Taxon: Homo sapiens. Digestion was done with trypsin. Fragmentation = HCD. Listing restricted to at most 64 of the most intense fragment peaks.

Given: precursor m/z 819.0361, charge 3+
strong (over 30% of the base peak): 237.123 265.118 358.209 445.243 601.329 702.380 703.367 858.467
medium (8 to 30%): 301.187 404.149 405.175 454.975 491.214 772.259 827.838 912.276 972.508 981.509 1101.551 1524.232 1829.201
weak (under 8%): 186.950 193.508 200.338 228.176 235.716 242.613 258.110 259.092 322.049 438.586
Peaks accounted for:
237.12	a2+
258.11	int. EQ
259.09	int. EE
265.12	b2+
301.19	y3+
358.21	y4+
405.18	b4-H2O+
445.24	y5+
601.33	y7+
702.38	y8+
858.47	y10+
972.51	y11+
1101.55	y12+
Peptide call: TYASTEQEQDAEENGVTGVSGPGK with an M+1 precursor
Confidence: good
Chemical formula: C100H156N28O44 | Theoretical neutral mass: 2453.0830 Da | Source protein: Multidrug resistance-associated protein 1 (ABCC1, P33527) | Position in protein: 868-891 | Species: Homo sapiens | Residues whose order the peaks leave open: T1-Y2, A3-E12, G15-V16, G18-V19, P22-K24